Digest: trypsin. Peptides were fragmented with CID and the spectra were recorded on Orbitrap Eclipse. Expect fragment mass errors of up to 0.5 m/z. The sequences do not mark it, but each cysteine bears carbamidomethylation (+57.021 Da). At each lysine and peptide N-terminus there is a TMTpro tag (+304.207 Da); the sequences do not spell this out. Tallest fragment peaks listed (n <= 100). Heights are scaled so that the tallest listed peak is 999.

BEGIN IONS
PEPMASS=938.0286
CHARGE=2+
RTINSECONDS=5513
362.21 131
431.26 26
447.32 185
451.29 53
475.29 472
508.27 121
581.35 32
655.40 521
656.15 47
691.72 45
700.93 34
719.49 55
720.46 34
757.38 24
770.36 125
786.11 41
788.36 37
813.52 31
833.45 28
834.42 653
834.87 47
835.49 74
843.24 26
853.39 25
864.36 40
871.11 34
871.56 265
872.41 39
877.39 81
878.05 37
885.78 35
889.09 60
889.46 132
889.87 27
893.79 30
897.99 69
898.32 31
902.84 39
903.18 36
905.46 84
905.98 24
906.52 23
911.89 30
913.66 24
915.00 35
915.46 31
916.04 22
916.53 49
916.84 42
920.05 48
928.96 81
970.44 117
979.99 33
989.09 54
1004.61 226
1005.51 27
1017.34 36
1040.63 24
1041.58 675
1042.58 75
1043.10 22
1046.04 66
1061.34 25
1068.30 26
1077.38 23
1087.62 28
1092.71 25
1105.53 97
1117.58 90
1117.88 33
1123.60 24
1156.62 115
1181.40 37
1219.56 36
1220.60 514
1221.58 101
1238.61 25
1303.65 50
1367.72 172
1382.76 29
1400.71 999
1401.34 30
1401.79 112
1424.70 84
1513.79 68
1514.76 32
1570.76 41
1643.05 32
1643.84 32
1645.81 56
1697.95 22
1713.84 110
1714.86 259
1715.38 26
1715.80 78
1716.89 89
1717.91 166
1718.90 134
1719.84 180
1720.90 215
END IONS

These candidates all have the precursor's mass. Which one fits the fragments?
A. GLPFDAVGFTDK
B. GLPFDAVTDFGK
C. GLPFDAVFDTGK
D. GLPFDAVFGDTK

Answer: B

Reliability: 99%
Assignments: b1 (362.21); a2 (447.32); y1 (451.29); b2 (475.29); y2 (508.27); y3 (655.40); y10^2 (700.93); b4 (719.49); y11^2 (757.38); y4 (770.36); b5 (834.42); y5-18 (853.39); y5 (871.56); y5 isotope (872.41); b6 (905.46); parent-18^2 (928.96); y6 (970.44); b7 (1004.61); b7 isotope (1005.51); y7 (1041.58); y7 isotope (1042.58); b8-18 (1087.62); b8 (1105.53); y8 (1156.62); b9 (1220.60); b9 isotope (1221.58); y9 (1303.65); b10 (1367.72); y10-18 (1382.76); y10 (1400.71); b11 (1424.70); y11 (1513.79); y11 isotope (1514.76)